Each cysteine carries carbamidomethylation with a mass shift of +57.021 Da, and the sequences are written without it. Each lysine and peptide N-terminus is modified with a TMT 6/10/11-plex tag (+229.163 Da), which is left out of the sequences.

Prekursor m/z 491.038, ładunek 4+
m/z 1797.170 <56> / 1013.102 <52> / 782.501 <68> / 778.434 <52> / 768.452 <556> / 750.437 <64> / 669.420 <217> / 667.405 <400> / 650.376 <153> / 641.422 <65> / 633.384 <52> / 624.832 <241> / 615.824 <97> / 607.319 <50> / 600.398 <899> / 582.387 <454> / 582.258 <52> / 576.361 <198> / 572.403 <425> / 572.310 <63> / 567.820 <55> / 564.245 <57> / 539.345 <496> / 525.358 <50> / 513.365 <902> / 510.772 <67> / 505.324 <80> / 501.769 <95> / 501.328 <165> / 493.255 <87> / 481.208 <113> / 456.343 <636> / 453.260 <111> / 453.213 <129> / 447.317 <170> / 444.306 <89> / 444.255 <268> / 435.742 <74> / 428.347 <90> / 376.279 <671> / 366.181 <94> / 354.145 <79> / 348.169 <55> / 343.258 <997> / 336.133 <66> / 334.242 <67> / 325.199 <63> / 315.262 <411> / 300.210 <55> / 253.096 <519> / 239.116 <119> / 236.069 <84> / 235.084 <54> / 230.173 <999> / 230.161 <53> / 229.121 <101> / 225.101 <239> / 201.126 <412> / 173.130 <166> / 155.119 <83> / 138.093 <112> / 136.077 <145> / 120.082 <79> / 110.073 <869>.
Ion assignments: 376.279 y1 +K, 539.345 y2 +Y, 667.405 y3 +Q, 768.452 y4 +T, 453.260 y5 2+ +H, 510.772 y6 2+ +D, 624.832 y8 2+ +DI, 343.258 b1 +L, 456.343 b2 +L, 513.365 b3 +G, 600.398 b4 +S, 650.376 y3-NH3, 750.437 y4-H2O, 444.255 y5-H2O 2+, 501.769 y6-H2O 2+, 615.824 y8-H2O 2+, 582.387 b4-H2O, 315.262 a1, 428.347 a2, 572.403 a4, 173.130 internal SI-CO, 201.126 internal SI, 225.101 internal DH-CO, 229.121 internal ID, 239.116 internal HT, 253.096 internal DH, 336.133 internal DHT-H2O, 354.145 internal DHT, 366.181 internal IDH, 481.208 internal DIDH, 110.073 immonium H, 136.077 immonium Y, 230.173 intact tag
Ranking: {"LLGSIDIDHTQYK": 0.99}
Mods: only the fixed ones | Bond coverage: 11 of 12 | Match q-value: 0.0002 | Stretches of unproven order: D6-I7

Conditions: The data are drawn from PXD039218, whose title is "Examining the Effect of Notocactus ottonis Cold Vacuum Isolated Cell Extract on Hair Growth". Skin proteins extracted, FASP trypsin digestion, TMT 10-plex labelling, basic pH reversed-phase stage-tip fractionation into 12 fractions, LC-MS/MS on Q Exactive. Experimental condition: organism: Mus musculus; material: skin; treatment: vehicle (propylene glycol, ethanol, water); time: 1 week; fraction: 4. Enzymatic digestion was performed using trypsin. The mass spectrometer used was Q Exactive, with HCD as the fragmentation method.